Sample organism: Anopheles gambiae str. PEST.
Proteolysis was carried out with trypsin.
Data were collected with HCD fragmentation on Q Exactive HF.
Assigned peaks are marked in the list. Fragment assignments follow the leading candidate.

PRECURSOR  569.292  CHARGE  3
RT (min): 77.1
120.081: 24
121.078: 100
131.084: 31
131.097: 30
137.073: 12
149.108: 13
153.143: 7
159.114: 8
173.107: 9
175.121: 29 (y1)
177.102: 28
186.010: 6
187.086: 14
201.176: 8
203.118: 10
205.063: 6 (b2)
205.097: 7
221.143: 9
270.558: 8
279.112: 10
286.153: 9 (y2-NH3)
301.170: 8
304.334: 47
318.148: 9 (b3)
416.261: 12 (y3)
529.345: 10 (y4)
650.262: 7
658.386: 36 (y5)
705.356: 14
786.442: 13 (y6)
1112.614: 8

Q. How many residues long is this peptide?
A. It has 14 residues.

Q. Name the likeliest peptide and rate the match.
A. GM(+15.99)LM(+15.99)VQDLQELIQR
P(correct): 99%
Runners-up: none

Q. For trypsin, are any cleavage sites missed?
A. The peptide contains none.

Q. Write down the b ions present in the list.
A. b2 and b3.